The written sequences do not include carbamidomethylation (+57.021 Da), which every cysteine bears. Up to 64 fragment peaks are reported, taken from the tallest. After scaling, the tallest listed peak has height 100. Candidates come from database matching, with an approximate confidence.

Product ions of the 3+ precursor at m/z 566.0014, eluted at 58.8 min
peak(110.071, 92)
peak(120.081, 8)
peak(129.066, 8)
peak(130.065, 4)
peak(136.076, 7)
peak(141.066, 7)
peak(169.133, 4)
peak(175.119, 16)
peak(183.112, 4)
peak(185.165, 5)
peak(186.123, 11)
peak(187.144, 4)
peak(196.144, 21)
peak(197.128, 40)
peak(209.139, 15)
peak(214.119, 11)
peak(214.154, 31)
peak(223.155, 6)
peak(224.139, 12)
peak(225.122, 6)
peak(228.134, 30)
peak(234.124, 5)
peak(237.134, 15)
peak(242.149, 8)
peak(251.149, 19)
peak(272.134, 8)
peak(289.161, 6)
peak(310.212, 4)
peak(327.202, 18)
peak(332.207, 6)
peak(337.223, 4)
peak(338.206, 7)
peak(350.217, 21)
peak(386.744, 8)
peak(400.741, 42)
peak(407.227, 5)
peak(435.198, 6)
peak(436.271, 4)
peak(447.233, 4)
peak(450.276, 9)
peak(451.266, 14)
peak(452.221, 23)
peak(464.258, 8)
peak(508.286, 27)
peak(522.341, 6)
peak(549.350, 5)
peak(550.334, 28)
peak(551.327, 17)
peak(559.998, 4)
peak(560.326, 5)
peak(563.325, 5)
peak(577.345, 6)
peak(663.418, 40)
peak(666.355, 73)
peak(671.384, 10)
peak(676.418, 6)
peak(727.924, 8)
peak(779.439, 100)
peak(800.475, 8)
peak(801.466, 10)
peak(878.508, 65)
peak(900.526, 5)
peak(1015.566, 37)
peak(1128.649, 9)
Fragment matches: imm H (110.071), imm Y (136.076), y1 (175.119), internal-NV-CO (186.123), internal-HV-CO (209.139), internal-NV (214.119), a2 (214.154), internal-LH-CO (223.155), b2-H2O (224.139), b2-NH3 (225.122), internal-LN (228.134), internal-HV (237.134), b2 (242.149), internal-LH (251.149), y2-NH3 (272.134), y2 (289.161), internal-LNV (327.202), b3-H2O (337.223), b3-NH3 (338.206), internal-VLH (350.217), b7-H2O²⁺ (400.741), y3-NH3 (435.198), b8-H2O²⁺ (450.276), b4-H2O (451.266), y3 (452.221), internal-NVLH (464.258), y8²⁺ (508.286), b5-H2O (550.334), prec-H2O³⁺ (559.998), prec-NH3³⁺ (560.326), b6-H2O (663.418), y5 (666.355), y11²⁺ (671.384), y12²⁺ (727.924), y6 (779.439), b7-H2O (800.475), b7-NH3 (801.466), y7 (878.508), b8-NH3 (900.526), y8 (1015.566), y9 (1128.649)
Ranking:
1. QLLNVLHVITLYNR [0.99]
Molecular formula: C78H130N22O20 | Calculated monoisotopic mass: 1694.9832 Da | Precursor mass error: -0.5 ppm | Backbone bonds with an ion: 10 of 13 | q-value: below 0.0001 | Neutral mass: 1694.982 Da | Order not fixed by the main ion series: Q1-L2, N4-V5, T10-L11

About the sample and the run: Digestion: trypsin. Acquisition: HCD on Q Exactive.